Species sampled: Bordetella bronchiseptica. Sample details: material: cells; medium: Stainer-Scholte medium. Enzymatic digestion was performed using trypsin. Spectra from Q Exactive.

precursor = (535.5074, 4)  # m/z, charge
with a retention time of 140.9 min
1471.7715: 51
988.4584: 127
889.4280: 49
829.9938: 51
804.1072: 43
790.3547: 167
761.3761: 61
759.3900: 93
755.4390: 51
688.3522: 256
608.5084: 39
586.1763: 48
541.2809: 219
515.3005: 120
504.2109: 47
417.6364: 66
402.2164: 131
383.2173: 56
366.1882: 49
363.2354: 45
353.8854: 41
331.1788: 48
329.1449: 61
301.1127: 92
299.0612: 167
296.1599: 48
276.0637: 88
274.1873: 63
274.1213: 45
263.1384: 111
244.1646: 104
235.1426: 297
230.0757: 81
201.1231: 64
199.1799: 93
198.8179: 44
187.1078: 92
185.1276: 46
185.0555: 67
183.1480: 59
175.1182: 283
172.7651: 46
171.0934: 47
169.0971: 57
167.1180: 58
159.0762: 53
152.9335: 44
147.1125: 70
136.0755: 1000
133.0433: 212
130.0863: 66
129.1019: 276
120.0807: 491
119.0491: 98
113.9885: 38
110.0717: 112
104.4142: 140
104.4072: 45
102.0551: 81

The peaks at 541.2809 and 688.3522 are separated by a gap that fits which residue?
That is a gap of 147.0713, so it matches phenylalanine (F) (residue mass 147.0684).

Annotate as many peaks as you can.
110.0717 -> imm(H); 120.0807 -> imm(F); 133.0433 -> imm(C(cam)); 136.0755 -> imm(Y); 159.0762 -> int GT; 175.1182 -> y1; 185.1276 -> int AL; 230.0757 -> int ND; 235.1426 -> int VY-CO; 263.1384 -> int VY; 274.1213 -> int LC[Carbamidomethyl]; 276.0637 -> int C[Carbamidomethyl]D; 301.1127 -> int NDA; 329.1449 -> int VND; 331.1788 -> b3; 366.1882 -> y3-NH3; 383.2173 -> y3; 402.2164 -> b4; 515.3005 -> b5; 541.2809 -> y5; 688.3522 -> y6; 759.3900 -> y7; 790.3547 -> b7; 889.4280 -> b8; 988.4584 -> y9

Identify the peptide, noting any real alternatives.
KMAALC[Carbamidomethyl]DVYVNDAFGTAHR (confident, 99%)